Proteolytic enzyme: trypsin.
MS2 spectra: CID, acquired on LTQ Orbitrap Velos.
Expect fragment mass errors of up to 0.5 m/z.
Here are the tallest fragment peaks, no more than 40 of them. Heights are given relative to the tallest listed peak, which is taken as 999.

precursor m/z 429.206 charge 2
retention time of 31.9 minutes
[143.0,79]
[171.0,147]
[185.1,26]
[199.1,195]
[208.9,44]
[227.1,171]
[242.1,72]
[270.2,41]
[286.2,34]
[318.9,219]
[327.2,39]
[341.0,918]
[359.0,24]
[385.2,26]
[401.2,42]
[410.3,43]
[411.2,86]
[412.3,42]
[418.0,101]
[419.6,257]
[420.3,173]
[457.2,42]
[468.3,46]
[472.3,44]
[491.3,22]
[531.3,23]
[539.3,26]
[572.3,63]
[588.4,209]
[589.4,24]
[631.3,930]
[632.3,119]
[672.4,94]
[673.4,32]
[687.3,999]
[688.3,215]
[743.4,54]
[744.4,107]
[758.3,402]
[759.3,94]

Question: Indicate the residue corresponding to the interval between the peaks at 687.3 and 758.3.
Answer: The spacing comes out at 71.0. That corresponds to alanine (A), residue mass 71.0.

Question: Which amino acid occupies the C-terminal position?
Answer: K, lysine.

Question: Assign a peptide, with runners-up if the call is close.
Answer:
1) VADDFYK	95%

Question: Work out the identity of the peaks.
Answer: 687.3 (y5), 758.3 (y6), 688.3 (y5 M+1), 420.3 (precursor-H2O++), 171.0 (b2), 759.3 (y6 M+1), 143.0 (a2), 572.3 (y4), 401.2 (b4), 457.2 (y3), 286.2 (b3)